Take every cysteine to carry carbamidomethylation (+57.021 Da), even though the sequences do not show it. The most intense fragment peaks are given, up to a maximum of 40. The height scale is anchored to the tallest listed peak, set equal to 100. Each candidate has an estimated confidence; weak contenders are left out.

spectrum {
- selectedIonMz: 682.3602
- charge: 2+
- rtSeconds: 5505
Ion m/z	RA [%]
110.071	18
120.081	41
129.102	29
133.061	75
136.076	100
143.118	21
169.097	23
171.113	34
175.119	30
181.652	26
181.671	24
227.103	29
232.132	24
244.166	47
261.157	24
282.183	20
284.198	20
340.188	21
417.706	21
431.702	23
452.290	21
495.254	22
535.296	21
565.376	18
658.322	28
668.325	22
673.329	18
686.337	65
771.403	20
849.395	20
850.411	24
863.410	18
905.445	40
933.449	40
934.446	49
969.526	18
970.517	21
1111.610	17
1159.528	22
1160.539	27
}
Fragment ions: y1 at 133.06; Imm-Y at 136.08; a2 at 143.12; b2 at 171.11; y2 at 232.13; int. AIP at 282.18; b3 at 284.20; b5 at 452.29; b6 at 565.38; b10 at 969.53
Putative peptide: VAIPALTSTDYVN
Estimated confidence: secure
Close rivals: none
PTMs: none; Explained intensity: 30%; Bond coverage: 7 of 12; Protein match: Pyruvate dehydrogenase E1 component (aceE, P9WIS9); Peptide ends: one end was not made by the enzyme

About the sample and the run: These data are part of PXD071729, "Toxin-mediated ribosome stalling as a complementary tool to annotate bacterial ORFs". Species sampled: Mycobacterium tuberculosis H37Rv. Protease used: trypsin. Mass spectrometer: Orbitrap Eclipse.